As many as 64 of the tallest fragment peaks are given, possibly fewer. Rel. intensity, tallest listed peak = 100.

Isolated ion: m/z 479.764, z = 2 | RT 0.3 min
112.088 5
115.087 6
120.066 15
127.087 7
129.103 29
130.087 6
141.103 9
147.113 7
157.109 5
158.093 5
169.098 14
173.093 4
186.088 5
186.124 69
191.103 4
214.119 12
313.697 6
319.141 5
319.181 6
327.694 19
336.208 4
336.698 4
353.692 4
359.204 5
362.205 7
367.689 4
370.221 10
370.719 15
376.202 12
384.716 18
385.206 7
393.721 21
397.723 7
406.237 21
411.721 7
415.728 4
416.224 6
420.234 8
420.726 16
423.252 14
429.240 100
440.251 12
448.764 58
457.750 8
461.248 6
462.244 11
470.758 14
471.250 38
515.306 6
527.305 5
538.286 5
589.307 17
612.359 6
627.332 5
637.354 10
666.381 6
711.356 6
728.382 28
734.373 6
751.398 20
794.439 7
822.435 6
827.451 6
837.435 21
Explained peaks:
  120.066 y1 +T
  191.103 y2 +A
  461.248 y4 +RN
  589.307 y5 +Q
  214.119 b2 +NV
  370.221 b3 +R
  327.694 b5++ +QR
  384.716 b6++ +N
  420.234 b7++ +A
  173.093 y2-H2O
  728.382 y6-NH3
  827.451 y7-NH3
  637.354 b5-NH3
  319.181 b5-NH3++
  751.398 b6-NH3
  376.202 b6-NH3++
  822.435 b7-NH3
  411.721 b7-NH3++
  186.124 a2
  470.758 precursor-H2O++
  471.250 precursor-NH3++
  112.088 Imm-R-NH3
Rank 1: NVRQRNAT (99%)
Mods: none | Formula: C37H67N17O13 | Calculated monoisotopic mass: 957.5104 Da | Intensity explained: 40% | Bond coverage: 6 of 7 | From protein: Basigin (Bsg, P18572) | Protein positions: 382-389 | Protein's organism: Mus musculus | Precursor neutral mass: 957.513 Da

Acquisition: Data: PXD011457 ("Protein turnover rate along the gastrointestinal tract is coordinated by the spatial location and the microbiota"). The sample was sourced from Mus musculus. Recorded for this sample: fraction: SAX fraction pH 11. Proteolysis was carried out with trypsin. Fragmentation type: HCD.